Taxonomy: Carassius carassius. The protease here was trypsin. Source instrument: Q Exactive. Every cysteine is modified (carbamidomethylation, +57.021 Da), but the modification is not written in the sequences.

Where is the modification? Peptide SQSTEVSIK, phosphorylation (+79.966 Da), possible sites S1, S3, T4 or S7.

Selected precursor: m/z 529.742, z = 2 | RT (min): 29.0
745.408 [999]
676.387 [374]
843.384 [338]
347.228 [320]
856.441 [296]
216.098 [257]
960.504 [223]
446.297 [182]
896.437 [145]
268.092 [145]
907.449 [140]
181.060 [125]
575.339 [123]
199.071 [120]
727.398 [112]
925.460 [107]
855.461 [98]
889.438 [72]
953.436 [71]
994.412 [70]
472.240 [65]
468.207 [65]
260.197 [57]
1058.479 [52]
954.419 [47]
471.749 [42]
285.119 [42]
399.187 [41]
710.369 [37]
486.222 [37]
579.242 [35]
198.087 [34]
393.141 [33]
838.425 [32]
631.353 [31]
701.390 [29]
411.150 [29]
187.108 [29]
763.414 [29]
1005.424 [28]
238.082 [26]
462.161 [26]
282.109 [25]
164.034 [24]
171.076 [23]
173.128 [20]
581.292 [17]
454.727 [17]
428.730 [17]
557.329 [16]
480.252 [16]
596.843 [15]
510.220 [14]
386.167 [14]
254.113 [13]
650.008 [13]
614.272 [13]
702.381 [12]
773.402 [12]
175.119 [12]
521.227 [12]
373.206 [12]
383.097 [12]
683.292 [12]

Result: site S3, SQS[Phospho]TEVSIK. Fits S3, not T4: b(3) at 383.097 and y(6) at 676.387. When tested against b(2) at 216.098, y(8)(2+) at 486.222 and y(7) at 843.384, the placement at S3 holds and the placement at S1 does not. Localization to S3 is in line with y(3) at 347.228, y(4) at 446.297 and y(6) at 676.387; localization to S7 is not.

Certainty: 99%
Assigned peaks: 745.408 is y(7)-H3PO4 | 676.387 is y(6) | 843.384 is y(7) | 347.228 is y(3) | 216.098 is b(2) | 446.297 is y(4) | 575.339 is y(5) | 199.071 is b(2)-NH3 | 953.436 is y(8)-H2O | 260.197 is y(2) | 1058.479 is prec | 954.419 is y(8)-NH3 | 285.119 is b(3)-H3PO4 | 486.222 is y(8)(2+) | 198.087 is b(2)-H2O | 187.108 is internal VS | 557.329 is y(5)-H2O | 386.167 is b(4)-H3PO4 | 614.272 is b(6)-H3PO4 | 521.227 is prec-NH3(2+) | 373.206 is y(7)-H3PO4(2+) | 383.097 is b(3)